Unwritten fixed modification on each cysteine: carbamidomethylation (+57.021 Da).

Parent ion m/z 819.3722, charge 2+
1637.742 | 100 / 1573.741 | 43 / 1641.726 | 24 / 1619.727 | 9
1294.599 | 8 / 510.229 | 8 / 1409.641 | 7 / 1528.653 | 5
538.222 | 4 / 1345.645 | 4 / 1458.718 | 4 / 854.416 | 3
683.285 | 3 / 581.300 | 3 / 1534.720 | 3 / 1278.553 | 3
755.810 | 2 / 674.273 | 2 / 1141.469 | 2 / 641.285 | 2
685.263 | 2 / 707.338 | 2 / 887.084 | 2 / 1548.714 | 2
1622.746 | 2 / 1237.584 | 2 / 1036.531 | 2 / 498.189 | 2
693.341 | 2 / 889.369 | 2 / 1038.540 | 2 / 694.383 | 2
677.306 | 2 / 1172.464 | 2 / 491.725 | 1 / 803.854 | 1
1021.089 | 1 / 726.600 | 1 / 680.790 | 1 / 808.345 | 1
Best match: DIDGHM[Oxidation]VCLDKYR 90%
Modifications: oxidation on M6
Theoretical neutral mass: 1636.7338 Da
Error: -2.4 ppm
Order not fixed by the main ion series: D1-I2, K11-R13
Identified fragments: a(5) (510.229), b(5) (538.222), y(4) (581.300), b(6) (685.263), y(5) (694.383), y(6) (854.416), b(10) (1172.464), y(9) (1237.584), y(10) (1294.599), y(11) (1409.641), y(12)-CH4SO (1458.718), precursor (1637.742)

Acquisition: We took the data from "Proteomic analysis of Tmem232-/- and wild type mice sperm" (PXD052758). The sample was obtained from Mus musculus. The sample: material: sperm from caudal epididymis; time: 8 weeks old; multiplexed genotypes: Tmem232 knockout and wild type. Enzyme used for proteolysis: trypsin. Measured on timsTOF Pro. Charge deconvolution was applied to those fragments whose charge was readable.